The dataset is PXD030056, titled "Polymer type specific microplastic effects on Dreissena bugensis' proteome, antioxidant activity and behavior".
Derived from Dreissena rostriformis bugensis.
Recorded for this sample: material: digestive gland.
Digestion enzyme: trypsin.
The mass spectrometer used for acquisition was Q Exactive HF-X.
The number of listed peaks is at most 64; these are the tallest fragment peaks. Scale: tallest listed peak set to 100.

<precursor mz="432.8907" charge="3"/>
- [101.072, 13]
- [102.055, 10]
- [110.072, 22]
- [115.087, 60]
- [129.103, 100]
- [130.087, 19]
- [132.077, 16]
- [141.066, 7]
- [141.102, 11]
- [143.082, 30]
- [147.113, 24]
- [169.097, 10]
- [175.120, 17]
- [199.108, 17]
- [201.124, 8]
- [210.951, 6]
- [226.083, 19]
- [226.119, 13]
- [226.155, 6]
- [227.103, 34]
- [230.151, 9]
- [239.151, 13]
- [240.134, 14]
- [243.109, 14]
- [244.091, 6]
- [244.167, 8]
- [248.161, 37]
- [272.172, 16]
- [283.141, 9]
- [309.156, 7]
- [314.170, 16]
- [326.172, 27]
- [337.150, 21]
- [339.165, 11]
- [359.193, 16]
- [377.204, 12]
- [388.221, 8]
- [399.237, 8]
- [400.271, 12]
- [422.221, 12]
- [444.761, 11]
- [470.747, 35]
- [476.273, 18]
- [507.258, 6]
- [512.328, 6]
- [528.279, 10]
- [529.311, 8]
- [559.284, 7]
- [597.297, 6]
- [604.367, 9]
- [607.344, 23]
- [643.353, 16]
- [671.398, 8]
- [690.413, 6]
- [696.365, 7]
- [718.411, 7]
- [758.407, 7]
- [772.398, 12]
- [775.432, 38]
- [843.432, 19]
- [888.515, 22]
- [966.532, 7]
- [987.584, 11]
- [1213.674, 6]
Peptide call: QDLPAENEKPR
Probability correct: 99%
Runners-up: none found
Theoretical neutral mass: 1295.6470 Da; Error: +2.5 ppm; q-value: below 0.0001; Source protein: Uncharacterized protein (DPMN_113168, A0A9D4KHY8); Stretches of unproven order: Q1-D2
Identified fragments:
  101.07 a1
  102.06 Imm-E
  175.12 y1
  226.08 b2-H2O
  244.09 b2
  272.17 y2
  314.17 y8(3+)
  339.17 b3-H2O
  400.27 y3
  422.22 y7(2+)
  470.75 y8(2+)
  507.26 b5-H2O
  529.31 y4
  643.35 y5
  772.40 y6
  843.43 y7